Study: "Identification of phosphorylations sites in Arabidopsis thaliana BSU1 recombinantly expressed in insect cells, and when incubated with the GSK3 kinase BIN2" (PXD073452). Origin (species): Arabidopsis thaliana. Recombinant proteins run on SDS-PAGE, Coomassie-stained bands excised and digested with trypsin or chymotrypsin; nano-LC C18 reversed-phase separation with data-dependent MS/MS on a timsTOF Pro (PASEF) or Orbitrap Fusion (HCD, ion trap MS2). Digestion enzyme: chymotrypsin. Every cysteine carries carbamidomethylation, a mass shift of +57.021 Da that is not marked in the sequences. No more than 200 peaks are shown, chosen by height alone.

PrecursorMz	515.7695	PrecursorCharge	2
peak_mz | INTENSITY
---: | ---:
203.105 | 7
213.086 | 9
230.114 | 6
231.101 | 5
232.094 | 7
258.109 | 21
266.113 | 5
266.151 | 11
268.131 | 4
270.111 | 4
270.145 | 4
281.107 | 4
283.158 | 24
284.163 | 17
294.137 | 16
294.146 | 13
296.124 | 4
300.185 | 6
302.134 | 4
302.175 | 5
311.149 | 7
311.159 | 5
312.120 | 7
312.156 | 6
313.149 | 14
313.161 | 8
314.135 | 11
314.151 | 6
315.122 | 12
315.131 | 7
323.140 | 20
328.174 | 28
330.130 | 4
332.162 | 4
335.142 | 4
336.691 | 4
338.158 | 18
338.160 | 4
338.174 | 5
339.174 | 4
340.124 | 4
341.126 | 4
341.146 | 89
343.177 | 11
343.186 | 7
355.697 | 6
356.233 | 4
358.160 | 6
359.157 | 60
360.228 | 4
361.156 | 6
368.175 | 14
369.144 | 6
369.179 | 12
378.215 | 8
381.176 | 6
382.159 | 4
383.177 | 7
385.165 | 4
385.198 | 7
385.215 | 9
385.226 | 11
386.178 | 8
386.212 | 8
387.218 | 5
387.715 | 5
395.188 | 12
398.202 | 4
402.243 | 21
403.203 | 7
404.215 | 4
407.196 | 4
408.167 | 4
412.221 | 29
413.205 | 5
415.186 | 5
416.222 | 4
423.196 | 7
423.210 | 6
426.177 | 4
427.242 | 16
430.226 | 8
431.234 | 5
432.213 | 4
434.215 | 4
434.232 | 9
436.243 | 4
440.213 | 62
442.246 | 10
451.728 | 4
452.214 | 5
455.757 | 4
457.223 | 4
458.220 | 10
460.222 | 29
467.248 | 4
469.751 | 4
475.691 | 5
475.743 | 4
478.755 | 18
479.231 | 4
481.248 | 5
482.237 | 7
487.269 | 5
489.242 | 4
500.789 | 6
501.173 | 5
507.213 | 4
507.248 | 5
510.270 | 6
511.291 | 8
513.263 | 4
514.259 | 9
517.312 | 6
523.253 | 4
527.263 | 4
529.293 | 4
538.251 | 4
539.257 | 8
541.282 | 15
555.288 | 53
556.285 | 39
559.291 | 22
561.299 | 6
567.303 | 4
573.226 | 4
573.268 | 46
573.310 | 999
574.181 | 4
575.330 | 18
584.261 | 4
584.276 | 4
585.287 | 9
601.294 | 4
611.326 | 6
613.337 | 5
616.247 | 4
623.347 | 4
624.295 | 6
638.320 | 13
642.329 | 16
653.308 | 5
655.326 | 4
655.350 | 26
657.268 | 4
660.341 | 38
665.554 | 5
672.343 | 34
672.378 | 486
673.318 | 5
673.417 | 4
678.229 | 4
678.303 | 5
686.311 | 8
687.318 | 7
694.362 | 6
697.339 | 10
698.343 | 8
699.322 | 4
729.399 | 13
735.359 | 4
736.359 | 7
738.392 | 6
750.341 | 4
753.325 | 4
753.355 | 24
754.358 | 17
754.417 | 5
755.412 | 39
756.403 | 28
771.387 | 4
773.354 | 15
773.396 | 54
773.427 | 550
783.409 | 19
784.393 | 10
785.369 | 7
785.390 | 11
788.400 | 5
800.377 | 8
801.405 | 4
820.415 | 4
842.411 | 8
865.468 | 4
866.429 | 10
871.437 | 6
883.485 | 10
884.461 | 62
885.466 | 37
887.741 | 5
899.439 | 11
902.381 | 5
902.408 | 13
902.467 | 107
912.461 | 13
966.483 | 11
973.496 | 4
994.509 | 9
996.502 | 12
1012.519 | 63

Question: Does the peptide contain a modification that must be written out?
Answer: Nope.

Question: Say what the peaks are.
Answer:
230.114  a3
258.109  b3
302.134  int(AET)
328.174  int(GNR)
336.691  y7^2
341.146  b4-H2O
359.157  b4
378.215  y8-H2O^2
385.198  int(GNRG)
385.215  y4-NH3
402.243  y4
427.242  int(VGNR)
440.213  b5-H2O
458.220  b5
507.248  prec-NH3^2
573.310  y6
655.350  y7-NH3
672.378  y7
755.412  y8-H2O
756.403  y8-NH3
773.427  y8
785.390  b8
842.411  b9
871.437  a10
884.461  y9-H2O
885.466  y9-H2O M+1
899.439  b10
902.467  y9
973.496  y10

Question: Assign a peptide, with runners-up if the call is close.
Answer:
  GAETVGNRGGL, almost certain

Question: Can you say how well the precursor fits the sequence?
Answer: Computed m/z 515.7674, giving +4.0 ppm error.

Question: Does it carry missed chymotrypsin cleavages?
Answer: No, none.

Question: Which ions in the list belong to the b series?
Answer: b3, b4, b5, b8, b9 and b10.